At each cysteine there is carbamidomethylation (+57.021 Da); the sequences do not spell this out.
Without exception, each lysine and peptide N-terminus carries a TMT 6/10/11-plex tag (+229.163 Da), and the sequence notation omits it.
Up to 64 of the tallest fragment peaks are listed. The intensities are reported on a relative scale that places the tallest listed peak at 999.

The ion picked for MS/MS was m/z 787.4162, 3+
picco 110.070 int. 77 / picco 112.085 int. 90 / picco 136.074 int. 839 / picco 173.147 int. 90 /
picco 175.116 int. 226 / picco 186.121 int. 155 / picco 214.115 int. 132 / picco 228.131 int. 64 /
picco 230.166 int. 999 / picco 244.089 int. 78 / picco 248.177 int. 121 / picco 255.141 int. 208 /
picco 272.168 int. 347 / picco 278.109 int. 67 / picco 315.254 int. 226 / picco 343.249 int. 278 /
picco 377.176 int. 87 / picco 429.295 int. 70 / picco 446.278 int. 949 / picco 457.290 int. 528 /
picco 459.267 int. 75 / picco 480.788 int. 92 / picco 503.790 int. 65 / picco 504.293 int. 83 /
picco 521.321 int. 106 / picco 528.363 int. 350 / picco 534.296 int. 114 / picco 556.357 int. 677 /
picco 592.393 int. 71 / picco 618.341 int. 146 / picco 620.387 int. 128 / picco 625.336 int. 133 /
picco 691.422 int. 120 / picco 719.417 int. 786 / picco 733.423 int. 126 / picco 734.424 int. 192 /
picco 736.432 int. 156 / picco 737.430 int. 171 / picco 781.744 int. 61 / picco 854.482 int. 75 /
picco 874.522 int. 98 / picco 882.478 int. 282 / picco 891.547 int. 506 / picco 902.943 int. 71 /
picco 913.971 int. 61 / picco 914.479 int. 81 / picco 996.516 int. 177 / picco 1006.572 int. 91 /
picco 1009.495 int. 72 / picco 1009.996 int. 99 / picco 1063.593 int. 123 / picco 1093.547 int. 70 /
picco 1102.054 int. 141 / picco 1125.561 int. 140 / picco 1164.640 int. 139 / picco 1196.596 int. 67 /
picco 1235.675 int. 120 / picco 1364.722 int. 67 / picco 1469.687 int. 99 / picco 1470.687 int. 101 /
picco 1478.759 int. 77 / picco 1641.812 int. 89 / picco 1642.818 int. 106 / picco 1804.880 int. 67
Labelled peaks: 175.116 [y1], 272.168 [y2], 186.121 [y3++], 534.296 [y4], 891.547 [y5], 446.278 [y5++], 1006.572 [y6], 503.790 [y6++], 1063.593 [y7], 1164.640 [y8], 1235.675 [y9], 618.341 [y9++], 1364.722 [y10], 1478.759 [y11], 1641.812 [y12], 1804.880 [y13], 902.943 [y13++], 1009.495 [y15++], 343.249 [b1], 457.290 [b2], 556.357 [b3], 719.417 [b4], 882.478 [b5], 996.516 [b6], 1125.561 [b7], 1196.596 [b8], 1469.687 [b11], 913.971 [b12++], 255.141 [y2-NH3], 874.522 [y5-NH3], 315.254 [a1], 429.295 [a2], 528.363 [a3], 691.422 [a4], 854.482 [a5], 781.744 [prec-NH3+++], 214.115 [int(NV)], 244.089 [int(NE)], 278.109 [int(YN)], 377.176 [int(NVY)], 521.321 [int(KY)], 620.387 [int(KYV)], 112.085 [immonium R-NH3], 136.074 [immonium Y], 230.166 [cleaved tag], 504.293 [y6++ isotope], 914.479 [b12++ isotope], 1009.996 [y15++ isotope], 1470.687 [b11 isotope], 1642.818 [y12 isotope]
Likeliest peptide: INVYYNEATGN(+0.98)KYVPR
ID confidence: near certain, 99%
Also possible: none in contention
Chemical formula: C102[13C]8H168N24[15N]2O31
Theoretical neutral mass: 2359.2578 Da
Matched intensity: 87%
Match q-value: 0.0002
Protein match: Tubulin beta-2B chain (Tubb2b, Q9CWF2)
Protein's organism: Mus musculus
Observed mass: 2359.227 Da

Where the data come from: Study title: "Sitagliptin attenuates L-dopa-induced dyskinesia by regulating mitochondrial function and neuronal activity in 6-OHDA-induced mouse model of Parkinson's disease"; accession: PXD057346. The sample material stems from Mus musculus. The sample: run type: fraction series; material: striatum; mixed conditions: vehicle + L-dopa and sitagliptin + L-dopa; fraction: fraction 09. The peptides result from digestion with trypsin. Fragment spectra were generated by HCD and measured on Orbitrap Exploris 240.